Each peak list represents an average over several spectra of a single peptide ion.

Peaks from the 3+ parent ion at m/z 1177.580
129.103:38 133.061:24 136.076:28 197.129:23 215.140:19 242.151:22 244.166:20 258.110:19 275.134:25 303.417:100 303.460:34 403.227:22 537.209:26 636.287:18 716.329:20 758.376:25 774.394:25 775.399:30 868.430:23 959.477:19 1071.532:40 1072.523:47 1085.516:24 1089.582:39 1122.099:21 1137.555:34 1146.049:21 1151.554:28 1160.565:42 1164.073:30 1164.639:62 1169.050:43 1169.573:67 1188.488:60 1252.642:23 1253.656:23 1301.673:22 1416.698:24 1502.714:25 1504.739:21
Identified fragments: y(9)-NH3+ = 1072.523 | b(9)+ = 1071.532 | y(9)+ = 1089.582 | y(1)-H2O+ = 129.103 | immonium Y = 136.076 | b(10)-NH3+ = 1151.554 | y(6)+ = 774.394 | y(12)+ = 1502.714 | y(10)+ 13C = 1253.656 | b(15)-NH3++ = 868.430 | y(10)+ = 1252.642 | b(2)+ = 242.151 | y(3)+ = 403.227
Match: IQEESNKELPVLC[+57.0215]PDYLSYYTTIEELQQK (confidence 0.90)
Elemental formula: C157H244N36O54S | Matched intensity: 31% | Bond coverage: 7 of 28 | Order not fixed by the main ion series: I1-Q2, E3-L9, P10-L17, S18-Y19, T21-I23, E24-L26, Q27-K29

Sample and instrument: Sample: Escherichia coli. Ion dissociation was performed by HCD.